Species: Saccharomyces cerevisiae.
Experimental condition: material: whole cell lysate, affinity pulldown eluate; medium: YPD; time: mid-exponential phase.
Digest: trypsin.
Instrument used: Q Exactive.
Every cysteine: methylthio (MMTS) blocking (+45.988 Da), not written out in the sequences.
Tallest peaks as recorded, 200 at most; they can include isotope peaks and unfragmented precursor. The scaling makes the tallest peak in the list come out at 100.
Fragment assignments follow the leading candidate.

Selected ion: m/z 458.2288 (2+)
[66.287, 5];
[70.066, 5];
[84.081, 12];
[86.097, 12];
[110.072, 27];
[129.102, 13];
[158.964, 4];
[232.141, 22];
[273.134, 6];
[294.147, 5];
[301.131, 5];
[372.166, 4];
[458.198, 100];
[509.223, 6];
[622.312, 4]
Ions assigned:
- y2, 294.147
- b2, 301.131
- b3, 372.166
- b4, 509.223
- b5, 622.312
- y1-18, 129.102
- a2, 273.134
- immonium K-17, 84.081
- immonium L/I, 86.097
- immonium H, 110.072
Ranking:
1. HYAHIM(ox)K (0.99)
PTMs: oxidation on M6 | Formula: C41H62N12O10S | Theoretical neutral mass: 914.4433 Da | Precursor mass error: -0.2 ppm | Explained intensity: 41% | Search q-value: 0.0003 | Observed mass: 914.443 Da